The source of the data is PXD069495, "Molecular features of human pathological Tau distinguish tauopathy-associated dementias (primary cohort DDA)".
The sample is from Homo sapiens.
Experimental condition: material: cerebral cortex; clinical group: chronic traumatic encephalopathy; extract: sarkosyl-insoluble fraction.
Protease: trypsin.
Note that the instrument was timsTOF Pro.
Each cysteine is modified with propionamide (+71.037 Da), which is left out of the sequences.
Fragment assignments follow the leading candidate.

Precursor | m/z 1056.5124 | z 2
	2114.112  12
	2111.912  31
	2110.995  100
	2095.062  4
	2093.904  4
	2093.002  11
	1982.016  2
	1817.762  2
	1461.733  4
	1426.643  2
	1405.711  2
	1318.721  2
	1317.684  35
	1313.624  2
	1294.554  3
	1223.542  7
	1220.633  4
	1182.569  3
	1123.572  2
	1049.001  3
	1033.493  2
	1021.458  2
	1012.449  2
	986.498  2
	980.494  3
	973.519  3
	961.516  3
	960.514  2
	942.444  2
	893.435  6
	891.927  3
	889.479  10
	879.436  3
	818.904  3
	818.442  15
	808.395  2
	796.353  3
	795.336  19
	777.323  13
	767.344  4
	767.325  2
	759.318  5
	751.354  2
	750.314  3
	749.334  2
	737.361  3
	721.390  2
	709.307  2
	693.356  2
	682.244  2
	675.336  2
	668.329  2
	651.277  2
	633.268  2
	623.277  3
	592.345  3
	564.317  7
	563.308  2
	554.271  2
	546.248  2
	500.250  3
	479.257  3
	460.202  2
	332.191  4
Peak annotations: {"332.191": "y3", "479.257": "y4", "500.250": "int(PPYAA)", "592.345": "y5", "633.268": "b5-H2O", "651.277": "b5", "721.390": "y6", "777.323": "b7-H2O", "795.336": "b7", "818.442": "y7", "889.479": "y8", "891.927": "y16²⁺", "942.444": "y17²⁺", "960.514": "y9", "1123.572": "y10", "1220.633": "y11", "1223.542": "b11", "1294.554": "b12", "1317.684": "y12", "1461.733": "y14"}
Best hit: LDTFCGSPPYAAPELFQGK (99%)
Modified residues: only the fixed ones; Formula: C97H142N22O29S; Error: +3.3 ppm; Explained intensity: 34%; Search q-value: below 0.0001; Precursor neutral mass: 2111.010 Da; Order taken from the database: L1-D2, F4-C5, G6-S7, Q17-K19